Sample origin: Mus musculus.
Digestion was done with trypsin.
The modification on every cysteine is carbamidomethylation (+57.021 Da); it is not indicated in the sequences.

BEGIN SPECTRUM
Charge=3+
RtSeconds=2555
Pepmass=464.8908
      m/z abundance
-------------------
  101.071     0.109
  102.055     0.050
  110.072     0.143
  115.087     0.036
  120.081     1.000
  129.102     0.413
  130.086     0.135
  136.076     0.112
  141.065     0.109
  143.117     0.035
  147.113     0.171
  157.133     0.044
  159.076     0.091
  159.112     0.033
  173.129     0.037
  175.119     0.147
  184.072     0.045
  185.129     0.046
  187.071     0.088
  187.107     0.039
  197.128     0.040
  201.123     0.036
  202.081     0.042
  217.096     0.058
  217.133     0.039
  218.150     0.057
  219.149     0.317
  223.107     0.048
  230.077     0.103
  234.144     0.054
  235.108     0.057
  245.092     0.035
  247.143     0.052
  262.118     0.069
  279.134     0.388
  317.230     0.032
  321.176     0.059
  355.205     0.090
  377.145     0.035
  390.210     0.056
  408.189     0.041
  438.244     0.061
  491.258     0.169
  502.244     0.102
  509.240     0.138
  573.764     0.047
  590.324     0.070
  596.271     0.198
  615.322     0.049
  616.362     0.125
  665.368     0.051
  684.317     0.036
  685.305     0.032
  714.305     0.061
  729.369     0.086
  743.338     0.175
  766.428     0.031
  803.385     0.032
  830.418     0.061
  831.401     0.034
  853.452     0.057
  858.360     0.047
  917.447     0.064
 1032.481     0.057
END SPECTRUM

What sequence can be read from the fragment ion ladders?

From precursor m/z 464.8908 and charge 3+, the neutral mass comes to 1391.651 Da.

y series, C-terminal end first, starting from the mass of water plus a proton (19.018):
y1 147.113: +128.095 = K
y2 218.150: +71.037 = A
y3 355.205: +137.055 = H
y4 502.244: +147.039 = M(+15.99)
y5 615.322: +113.078 = L/I
y6 729.369: +114.047 = N
y7 830.418: +101.049 = T
y8 917.447: +87.029 = S
y9 1032.481: +115.034 = D
Remainder from the last y ion to MH+: 360.18 = a stretch of undetermined residues

What the steps support is {360.18}DSTNLM(+15.99)HAK; they leave the rest open. Mass does not tell L from I, so L stands for either.

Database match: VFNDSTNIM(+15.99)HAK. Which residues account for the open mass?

Gap 360.18 -> VFN (360.180)
The peptide's calculated mass is 1391.650 Da.

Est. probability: 99%
Interpreted peaks:
  110.072 Imm-H
  120.081 Imm-F
  129.102 y1-H2O
  130.086 y1-NH3
  147.113 y1
  201.123 y2-NH3
  218.150 y2
  219.149 a2
  247.143 b2
  355.205 y3
  377.145 internal FND
  438.244 y4-CH4SO
  502.244 y4
  573.764 y10++
  615.322 y5
  665.368 y6-CH4SO
  729.369 y6
  830.418 y7
  853.452 y8-CH4SO
  917.447 y8
  1032.481 y9
Another precursor seems to contribute: ADFSGMSSK, 2+, precursor 465.21. Ions: b2 187.071, y2 234.144, y3 321.176, y5 509.240, y6 596.271, y7 743.338, y8 858.360